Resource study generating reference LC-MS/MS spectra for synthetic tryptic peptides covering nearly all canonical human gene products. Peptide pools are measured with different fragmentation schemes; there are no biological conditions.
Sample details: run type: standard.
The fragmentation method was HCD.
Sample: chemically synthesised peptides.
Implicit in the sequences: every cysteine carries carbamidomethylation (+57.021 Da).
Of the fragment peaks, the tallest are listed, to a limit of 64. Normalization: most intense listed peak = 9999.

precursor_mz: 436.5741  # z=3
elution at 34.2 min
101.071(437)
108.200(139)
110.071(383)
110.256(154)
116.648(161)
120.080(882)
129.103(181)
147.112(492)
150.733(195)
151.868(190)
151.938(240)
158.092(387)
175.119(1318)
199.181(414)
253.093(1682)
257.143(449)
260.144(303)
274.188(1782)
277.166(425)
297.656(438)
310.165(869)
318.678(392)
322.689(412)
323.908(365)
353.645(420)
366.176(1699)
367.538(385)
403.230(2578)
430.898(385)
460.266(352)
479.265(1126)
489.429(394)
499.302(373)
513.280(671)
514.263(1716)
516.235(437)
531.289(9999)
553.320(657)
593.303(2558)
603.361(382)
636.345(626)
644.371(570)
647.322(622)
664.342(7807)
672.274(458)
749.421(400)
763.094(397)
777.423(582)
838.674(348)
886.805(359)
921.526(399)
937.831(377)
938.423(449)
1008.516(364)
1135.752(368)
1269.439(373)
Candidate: DHIINALQEVR
Probability correct: 0.99
PTMs: none
Monoisotopic mass: 1306.6993 Da
Error: +0.9 ppm
Matched intensity: 72%
Backbone bonds with an ion: 9 of 10
Observed mass: 1306.700 Da
Fragment ions:
Imm-Q 101.071
Imm-H 110.071
y1-NH3 158.092
y1 175.119
b2 253.093
y4-H2O^2+ 257.143
y2 274.188
y5^2+ 322.689
b3 366.176
y3 403.230
precursor-NH3^3+ 430.898
b4 479.265
y4-H2O 513.280
y4-NH3 514.263
y4 531.289
b5 593.303
a6 636.345
y5 644.371
b6 664.342
b7 777.423